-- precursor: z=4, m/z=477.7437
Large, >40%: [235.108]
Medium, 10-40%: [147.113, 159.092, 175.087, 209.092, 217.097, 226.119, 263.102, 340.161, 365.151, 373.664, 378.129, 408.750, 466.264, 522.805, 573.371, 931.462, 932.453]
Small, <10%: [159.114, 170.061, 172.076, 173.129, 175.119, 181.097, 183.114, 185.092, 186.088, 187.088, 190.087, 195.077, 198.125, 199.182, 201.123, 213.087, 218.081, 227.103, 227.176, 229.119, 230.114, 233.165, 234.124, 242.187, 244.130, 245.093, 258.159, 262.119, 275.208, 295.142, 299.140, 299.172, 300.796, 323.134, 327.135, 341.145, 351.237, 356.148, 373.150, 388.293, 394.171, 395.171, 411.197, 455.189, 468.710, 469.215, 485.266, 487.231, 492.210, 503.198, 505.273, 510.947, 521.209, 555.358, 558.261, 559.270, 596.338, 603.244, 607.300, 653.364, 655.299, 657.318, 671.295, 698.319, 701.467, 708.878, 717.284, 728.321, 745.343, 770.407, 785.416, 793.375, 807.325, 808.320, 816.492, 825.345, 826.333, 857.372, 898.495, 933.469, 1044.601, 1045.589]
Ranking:
* DFDPQNFLDDKGQLKK [99%]
Mods: none; Elemental formula: C85H130N22O28; Intensity explained: 42%; Cleavages seen: 12 of 15; Residues whose order the peaks leave open: D1-F2, P4-Q5, G12-Q13
Peaks accounted for:
| m/z | ion |
|---|---|
| 147.11 | y(1) |
| 235.11 | a(2) |
| 245.09 | b(2)-H2O |
| 263.10 | b(2) |
| 275.21 | y(2) |
| 299.17 | internal GQL |
| 340.16 | internal PQN |
| 341.15 | internal DPQ |
| 351.24 | y(6)²⁺ |
| 378.13 | b(3) |
| 388.29 | y(3) |
| 408.75 | y(7)²⁺ |
| 455.19 | internal DPQN |
| 466.26 | y(8)²⁺ |
| 487.23 | internal PQNF |
| 510.95 | y(13)³⁺ |
| 522.81 | y(9)²⁺ |
| 573.37 | y(5) |
| 596.34 | y(10)²⁺ |
| 603.24 | b(5) |
| 653.36 | y(11)²⁺ |
| 701.47 | y(6) |
| 708.88 | y(12)-NH3²⁺ |
| 717.28 | b(6) |
| 816.49 | y(7) |
| 1044.60 | y(9) |

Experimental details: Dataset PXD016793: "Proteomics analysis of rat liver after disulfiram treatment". Source organism: Rattus norvegicus. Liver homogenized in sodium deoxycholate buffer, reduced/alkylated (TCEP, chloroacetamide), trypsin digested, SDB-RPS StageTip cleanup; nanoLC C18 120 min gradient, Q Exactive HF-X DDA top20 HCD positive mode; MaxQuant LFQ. Recorded for this sample: strain: Sprague-Dawley; material: liver; treatment: disulfiram; dose: 100 mg/kg body weight; medium: standard diet; time: 12 weeks. Cleaved with trypsin. Fragmentation: HCD.